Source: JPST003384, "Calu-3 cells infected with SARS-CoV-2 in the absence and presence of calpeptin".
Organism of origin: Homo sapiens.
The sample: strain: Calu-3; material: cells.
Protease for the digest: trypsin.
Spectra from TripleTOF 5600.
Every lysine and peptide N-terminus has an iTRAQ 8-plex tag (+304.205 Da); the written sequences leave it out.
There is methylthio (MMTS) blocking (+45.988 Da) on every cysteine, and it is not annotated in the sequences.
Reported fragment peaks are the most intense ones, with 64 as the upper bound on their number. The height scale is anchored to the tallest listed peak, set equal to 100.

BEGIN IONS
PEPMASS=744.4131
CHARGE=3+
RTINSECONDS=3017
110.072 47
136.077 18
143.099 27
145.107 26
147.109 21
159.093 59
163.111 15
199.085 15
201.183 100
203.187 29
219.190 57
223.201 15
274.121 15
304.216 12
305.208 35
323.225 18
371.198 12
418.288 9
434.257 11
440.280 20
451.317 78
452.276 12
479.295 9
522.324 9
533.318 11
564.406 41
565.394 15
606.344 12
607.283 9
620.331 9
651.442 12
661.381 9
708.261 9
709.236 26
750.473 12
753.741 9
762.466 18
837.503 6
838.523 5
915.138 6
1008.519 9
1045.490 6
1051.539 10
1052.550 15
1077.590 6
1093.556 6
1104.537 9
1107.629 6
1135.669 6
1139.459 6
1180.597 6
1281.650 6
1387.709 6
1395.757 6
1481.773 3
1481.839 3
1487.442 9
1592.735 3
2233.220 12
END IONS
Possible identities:
1) FNRDVDETISWIK, confident
Chemical formula: C87[13C]14H159N25[15N]2O29
Theoretical neutral mass: 2230.2207 Da
Error: -1.5 ppm
Share of listed intensity explained: 23%
Bond coverage: 8 of 12
From protein: Spectrin alpha chain, non-erythrocytic 1 (SPTAN1, Q13813)
Location: 260-272
Peaks accounted for:
immonium W: 159.09
y1: 451.32
b1: 452.28
y2: 564.41
y3: 750.47
y4: 837.50
b6: 1051.54
b7: 1180.60
b8: 1281.65
b10: 1481.77